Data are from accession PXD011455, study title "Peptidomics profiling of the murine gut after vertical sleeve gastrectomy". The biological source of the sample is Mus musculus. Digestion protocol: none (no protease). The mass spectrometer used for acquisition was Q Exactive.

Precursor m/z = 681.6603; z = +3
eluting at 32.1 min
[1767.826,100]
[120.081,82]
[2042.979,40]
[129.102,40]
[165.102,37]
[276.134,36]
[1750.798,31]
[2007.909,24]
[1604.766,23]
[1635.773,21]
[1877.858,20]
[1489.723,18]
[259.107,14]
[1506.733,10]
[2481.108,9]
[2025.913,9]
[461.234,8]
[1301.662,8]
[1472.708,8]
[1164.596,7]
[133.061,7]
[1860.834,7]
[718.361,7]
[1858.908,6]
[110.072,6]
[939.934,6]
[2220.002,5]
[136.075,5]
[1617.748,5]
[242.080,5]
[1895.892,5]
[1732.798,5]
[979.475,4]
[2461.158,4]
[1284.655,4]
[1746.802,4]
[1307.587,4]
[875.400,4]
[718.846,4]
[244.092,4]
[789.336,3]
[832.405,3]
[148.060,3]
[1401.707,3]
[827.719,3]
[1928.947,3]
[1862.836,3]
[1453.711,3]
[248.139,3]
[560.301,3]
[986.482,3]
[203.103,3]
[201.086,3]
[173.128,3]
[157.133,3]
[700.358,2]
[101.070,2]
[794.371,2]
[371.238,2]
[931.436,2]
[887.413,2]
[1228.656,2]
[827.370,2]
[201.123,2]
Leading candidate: FQYDSTHGKFNGTVKAEN
ID confidence: 99%
Also possible: nothing close
Modifications: none | Elemental formula: C90H131N25O30 | Theoretical neutral mass: 2041.9494 Da | Explained intensity: 61% | Cleavages seen: 12 of 17 | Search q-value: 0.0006 | Measured neutral mass: 2041.959 Da | Residues whose order the peaks leave open: S5-T6, G8-K9, G12-T13, K15-E17
Ion assignments:
1767.826: y16
120.081: F immonium
276.134: b2
1750.798: y16-17
1604.766: y15
1877.858: y17-18
1489.723: y14
259.107: b2-17
461.234: y4
1301.662: y12
1472.708: y14-17
1164.596: y11
133.061: y1
718.361: y7
110.072: H immonium
939.934: y17-17(2+)
136.075: Y immonium
1895.892: y17
979.475: y9
1307.587: b11-18
875.400: y16-18(2+)
244.092: y2-18
832.405: y8
248.139: a2
560.301: y5
201.086: int(AE)
173.128: int(TV-28)
700.358: y7-18
101.070: Q immonium
794.371: y15-17(2+)
201.123: int(TV)